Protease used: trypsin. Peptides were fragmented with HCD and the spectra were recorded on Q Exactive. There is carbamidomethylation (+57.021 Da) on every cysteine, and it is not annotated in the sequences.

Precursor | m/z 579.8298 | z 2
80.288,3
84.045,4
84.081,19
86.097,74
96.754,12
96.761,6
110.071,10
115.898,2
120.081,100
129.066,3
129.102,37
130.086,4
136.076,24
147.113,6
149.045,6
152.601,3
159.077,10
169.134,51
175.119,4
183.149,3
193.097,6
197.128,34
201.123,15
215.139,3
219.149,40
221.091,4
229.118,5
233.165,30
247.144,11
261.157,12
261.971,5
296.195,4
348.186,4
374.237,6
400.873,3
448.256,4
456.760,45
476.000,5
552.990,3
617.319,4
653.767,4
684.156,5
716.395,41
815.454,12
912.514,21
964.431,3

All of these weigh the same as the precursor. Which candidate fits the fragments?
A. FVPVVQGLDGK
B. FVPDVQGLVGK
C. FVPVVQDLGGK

FVPVVQDLGGK, candidate C.

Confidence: 99%
Assignments: imm Q-17 at 84.045, imm K-17 at 84.081, imm L/I at 86.097, imm F at 120.081, y1-18 at 129.102, y1-17 at 130.086, y1 at 147.113, VP-28 internal at 169.134, VP internal at 197.128, DL-28 internal at 201.123, a2 at 219.149, DL internal at 229.118, b2 at 247.144, y3 at 261.157, VPV internal at 296.195, y4 at 374.237, y9^2+ at 456.760, y6 at 617.319, y7 at 716.395, y8 at 815.454, y9 at 912.514